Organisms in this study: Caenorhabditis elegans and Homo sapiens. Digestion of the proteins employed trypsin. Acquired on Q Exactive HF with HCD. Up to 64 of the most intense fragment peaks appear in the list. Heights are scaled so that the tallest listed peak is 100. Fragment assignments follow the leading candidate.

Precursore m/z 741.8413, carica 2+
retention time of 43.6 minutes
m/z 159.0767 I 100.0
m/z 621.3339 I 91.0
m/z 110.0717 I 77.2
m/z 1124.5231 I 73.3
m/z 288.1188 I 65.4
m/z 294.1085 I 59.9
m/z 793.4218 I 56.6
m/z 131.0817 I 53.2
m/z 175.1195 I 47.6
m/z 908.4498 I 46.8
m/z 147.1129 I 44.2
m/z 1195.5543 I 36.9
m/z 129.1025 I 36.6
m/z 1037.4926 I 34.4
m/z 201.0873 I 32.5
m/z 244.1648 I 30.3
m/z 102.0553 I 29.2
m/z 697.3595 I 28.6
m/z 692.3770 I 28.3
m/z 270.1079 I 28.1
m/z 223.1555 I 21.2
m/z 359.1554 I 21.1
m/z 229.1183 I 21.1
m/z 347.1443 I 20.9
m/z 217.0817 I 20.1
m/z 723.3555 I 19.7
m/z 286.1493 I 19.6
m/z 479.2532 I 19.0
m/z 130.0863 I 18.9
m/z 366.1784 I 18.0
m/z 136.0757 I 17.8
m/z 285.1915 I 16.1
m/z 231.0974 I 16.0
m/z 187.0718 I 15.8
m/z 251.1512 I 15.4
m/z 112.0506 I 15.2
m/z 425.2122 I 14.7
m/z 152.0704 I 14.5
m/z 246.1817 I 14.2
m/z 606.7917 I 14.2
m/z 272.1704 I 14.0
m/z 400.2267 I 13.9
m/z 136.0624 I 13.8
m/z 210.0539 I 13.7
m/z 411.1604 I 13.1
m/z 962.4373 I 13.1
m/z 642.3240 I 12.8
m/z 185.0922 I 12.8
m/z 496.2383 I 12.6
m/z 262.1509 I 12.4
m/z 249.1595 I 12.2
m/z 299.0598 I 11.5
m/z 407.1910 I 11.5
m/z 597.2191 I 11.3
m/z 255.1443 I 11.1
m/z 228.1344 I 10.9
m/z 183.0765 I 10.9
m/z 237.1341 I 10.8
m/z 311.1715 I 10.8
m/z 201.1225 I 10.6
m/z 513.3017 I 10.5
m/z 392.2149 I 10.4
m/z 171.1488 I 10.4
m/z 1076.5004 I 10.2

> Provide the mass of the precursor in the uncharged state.
Taking the proton mass 1.00728 off the m/z and then multiplying by 2 gives 1481.668 Da.

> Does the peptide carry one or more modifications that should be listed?
None to report.

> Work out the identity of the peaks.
{"immonium E": 102.0553, "a2": 131.0817, "immonium Y": 136.0757, "b2": 159.0767, "y1": 175.1195, "internal AE-H2O": 183.0765, "internal AE": 201.0873, "internal SE": 217.0817, "y2": 262.1509, "b3-H2O": 270.1079, "b3": 288.1188, "b4": 359.1554, "y3": 425.2122, "y5": 621.3339, "y6": 692.3770, "y7": 793.4218, "y8": 908.4498, "y9": 1037.4926, "y10": 1124.5231, "y11": 1195.5543}

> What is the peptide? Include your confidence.
#1 SAEASEDTAPVYSR [confident, 99%]

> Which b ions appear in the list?
b2, b3 and b4.

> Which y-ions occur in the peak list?
y1, y2, y3, y5, y6, y7, y8, y9, y10 and y11.

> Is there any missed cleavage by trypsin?
There are none.